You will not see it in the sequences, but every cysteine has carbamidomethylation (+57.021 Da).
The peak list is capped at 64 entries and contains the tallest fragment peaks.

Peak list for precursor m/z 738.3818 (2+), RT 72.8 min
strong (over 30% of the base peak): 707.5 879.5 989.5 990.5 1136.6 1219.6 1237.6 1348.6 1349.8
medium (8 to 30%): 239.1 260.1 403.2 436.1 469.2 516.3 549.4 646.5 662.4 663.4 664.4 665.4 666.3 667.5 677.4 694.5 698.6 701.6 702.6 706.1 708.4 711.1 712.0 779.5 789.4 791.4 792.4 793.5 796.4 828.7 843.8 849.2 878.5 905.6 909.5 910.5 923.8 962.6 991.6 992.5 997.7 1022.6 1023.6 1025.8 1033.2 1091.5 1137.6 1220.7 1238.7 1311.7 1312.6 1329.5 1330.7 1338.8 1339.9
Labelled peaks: 436.1 is y4 | 549.4 is y5 | 662.4 is y6 | 793.5 is y7 | 989.5 is y9 | 1136.6 is y10 | 1237.6 is y11 | 1338.8 is y12 | 239.1 is b2 | 1329.5 is b12 | 469.2 is b4-H2O | 796.4 is b7-H2O | 909.5 is b8-H2O | 1022.6 is b9-H2O | 1311.7 is b12-H2O | 665.4 is b6-H2O or b12(2+) | 910.5 is b8-H2O iso1 | 990.5 is y9 iso1 | 1023.6 is b9-H2O iso1 | 1137.6 is y10 iso1 | 1238.7 is y11 iso1 | 1312.6 is b12-H2O iso1 | 1339.9 is y12 iso1
Leading candidate: HTTFPVMLISSDK
Confidence: 99%
Precursor mass error: +0.0 ppm
Matched intensity: 46%
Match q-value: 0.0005
Source protein: 2,3-bisphosphoglycerate-independent phosphoglycerate mutase (gpmI, Q5ZZU2)
Residues: 462-474
Organism: Mesomycoplasma hyopneumoniae
Observed mass: 1474.749 Da

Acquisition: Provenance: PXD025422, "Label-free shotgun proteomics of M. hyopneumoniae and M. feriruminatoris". Species listed for the study: Mesomycoplasma hyopneumoniae 232 and Mycoplasma feriruminatoris. Sample conditions: strain: 232; material: cells; medium: Hayflick medium without glucose with 0.5% sodium pyruvate; time: 48 h growth. Proteins were cut into peptides with trypsin. Spectra from LTQ Orbitrap Velos, fragmentation method CID. Fragment tolerance: 0.5 m/z.